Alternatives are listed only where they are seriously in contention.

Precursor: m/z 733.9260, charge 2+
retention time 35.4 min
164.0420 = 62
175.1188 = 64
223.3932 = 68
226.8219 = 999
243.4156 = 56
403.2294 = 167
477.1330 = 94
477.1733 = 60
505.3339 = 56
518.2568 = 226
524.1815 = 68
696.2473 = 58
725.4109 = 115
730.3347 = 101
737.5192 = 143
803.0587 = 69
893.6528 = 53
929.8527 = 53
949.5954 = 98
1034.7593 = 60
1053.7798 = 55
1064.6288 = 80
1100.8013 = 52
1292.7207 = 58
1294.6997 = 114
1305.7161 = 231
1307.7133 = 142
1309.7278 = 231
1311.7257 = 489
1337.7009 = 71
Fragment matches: 175.12 is y1 +R | 403.23 is y3 +VE | 518.26 is y4 +D | 730.33 is y6 +PD | 737.52 is b1 +[+304.2071]-K[+304.2071] | 949.60 is b3 +PD | 1064.63 is b4 +D | 725.41 is p-NH3^2
Peptide: [+304.2071]-K[+304.2071]PDDVER
Est. probability: 90%
Competing matches: none
Mods: a TMTpro tag on the N-terminus and a TMTpro tag on K1
Chemical formula: C51[13C]14H109N13[15N]4O20
Calculated monoisotopic mass: 1465.8386 Da
Share of listed intensity explained: 24%
Bonds covered: 4 of 6
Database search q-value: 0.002
Precursor neutral mass: 1465.837 Da
Order not shown by the fragments: P2-D3, V5-E6

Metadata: Digest: trypsin. The mass spectrometer was Orbitrap Fusion Lumos.